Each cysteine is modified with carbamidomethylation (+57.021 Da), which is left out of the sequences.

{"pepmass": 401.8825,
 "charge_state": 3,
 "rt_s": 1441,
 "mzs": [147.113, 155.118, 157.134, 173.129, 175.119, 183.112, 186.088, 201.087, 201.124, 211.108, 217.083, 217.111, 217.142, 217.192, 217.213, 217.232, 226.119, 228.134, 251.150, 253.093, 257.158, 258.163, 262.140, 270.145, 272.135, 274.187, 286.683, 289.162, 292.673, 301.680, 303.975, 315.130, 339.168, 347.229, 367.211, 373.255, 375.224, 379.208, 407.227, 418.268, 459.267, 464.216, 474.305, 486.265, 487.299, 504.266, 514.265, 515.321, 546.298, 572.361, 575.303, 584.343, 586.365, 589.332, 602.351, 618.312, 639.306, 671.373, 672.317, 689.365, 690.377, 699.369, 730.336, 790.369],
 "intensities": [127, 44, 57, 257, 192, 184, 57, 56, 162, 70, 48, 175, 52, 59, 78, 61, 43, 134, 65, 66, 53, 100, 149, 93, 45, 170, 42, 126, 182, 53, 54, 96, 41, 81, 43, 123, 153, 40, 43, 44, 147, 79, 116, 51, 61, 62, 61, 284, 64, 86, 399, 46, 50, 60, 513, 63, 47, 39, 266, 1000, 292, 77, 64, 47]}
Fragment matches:
ion	m/z
y1 +R	175.119
y2 +V	274.187
y3 +V	373.255
y4 +T	474.305
y5 +D	589.332
y6 +T	690.377
b4	514.265
b6 +TD	730.336
y2-NH3	257.158
b3-H2O	367.211
a4	486.265
Ranking:
- ERVETDTVVR	99%
Modifications: none | Chemical formula: C49H86N16O19 | Monoisotopic mass: 1202.6255 Da | From protein: G-rich RNA sequence-binding factor 1 (grsf1, F8W4V6) | Residues: 206-215 | Taxon: Danio rerio | Residues whose order the peaks leave open: E1-E4

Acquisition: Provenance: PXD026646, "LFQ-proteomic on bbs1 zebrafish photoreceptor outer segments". Origin (species): Danio rerio. The sample: material: photoreceptor outer segments (retina); genotype: bbs1 knockout; time: adult, 5 months; extract: sucrose gradient enriched outer segments. The protein sample was treated with trypsin for digestion. MS2 spectra: HCD, acquired on Q Exactive HF.